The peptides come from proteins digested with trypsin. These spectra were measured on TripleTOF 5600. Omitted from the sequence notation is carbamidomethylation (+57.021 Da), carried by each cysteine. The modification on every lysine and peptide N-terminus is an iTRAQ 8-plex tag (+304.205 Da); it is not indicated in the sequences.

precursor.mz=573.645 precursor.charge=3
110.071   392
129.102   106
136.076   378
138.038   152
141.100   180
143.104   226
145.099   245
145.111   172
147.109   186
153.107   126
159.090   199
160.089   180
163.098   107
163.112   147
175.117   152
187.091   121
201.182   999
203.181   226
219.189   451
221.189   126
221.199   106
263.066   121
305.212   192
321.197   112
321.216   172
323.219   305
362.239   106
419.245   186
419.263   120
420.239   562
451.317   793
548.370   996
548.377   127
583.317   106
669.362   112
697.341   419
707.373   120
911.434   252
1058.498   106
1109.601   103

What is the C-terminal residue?
Lysine [K].

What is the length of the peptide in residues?
Residue count: 9.

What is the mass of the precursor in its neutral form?
Evaluating 3 × (m/z − 1.00728) gives 1717.913 Da.

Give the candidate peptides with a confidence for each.
- DYNVDM(ox)IPK, probability 99%

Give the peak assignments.
Y immonium 136.076, intact tag 305.212, b1 420.239, y1 451.317, y2 548.370, a3 669.362, b3 697.341, b5 911.434

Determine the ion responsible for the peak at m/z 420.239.
The annotation at m/z 420.239 is b1, which stands for the first residue (D), charge 1+.

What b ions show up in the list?
b1, b3 and b5.

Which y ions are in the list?
y1 and y2.